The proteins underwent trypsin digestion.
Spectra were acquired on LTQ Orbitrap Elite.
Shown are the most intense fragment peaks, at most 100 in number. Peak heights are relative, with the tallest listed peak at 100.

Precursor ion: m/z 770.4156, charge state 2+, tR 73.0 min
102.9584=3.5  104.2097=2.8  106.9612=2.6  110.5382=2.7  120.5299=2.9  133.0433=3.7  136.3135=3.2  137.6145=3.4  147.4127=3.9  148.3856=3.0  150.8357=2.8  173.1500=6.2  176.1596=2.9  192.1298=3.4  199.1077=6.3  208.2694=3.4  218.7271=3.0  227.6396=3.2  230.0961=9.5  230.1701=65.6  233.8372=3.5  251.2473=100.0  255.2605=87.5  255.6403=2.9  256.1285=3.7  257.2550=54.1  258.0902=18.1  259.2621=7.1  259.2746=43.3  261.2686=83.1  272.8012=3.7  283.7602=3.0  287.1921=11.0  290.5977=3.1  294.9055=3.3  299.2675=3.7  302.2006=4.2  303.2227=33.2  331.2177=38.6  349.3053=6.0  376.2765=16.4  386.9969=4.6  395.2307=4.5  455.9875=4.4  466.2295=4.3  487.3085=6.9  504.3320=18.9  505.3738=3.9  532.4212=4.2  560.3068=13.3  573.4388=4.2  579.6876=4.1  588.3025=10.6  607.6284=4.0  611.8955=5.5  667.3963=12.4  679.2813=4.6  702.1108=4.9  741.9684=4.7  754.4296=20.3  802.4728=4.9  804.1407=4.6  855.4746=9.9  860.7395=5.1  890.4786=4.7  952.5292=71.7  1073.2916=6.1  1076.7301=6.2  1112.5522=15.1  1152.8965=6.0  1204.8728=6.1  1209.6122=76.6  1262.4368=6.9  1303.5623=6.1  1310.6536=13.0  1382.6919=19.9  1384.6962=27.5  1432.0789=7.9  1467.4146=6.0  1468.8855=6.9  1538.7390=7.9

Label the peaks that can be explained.
* 376.2765 = y1
* 504.3320 = y2
* 667.3963 = y3
* 754.4296 = y4
* 855.4746 = y5
* 952.5292 = y6
* 1112.5522 = y7
* 1209.6122 = y8
* 331.2177 = b1
* 588.3025 = b3
* 487.3085 = y2-NH3
* 303.2227 = a1
* 560.3068 = a3
* 133.0433 = immonium C(cam)
* 230.1701 = tag ion

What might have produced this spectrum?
{"[TMT6plex]-TPC[Carbamidomethyl]PTSYQK[TMT6plex]": "secure"}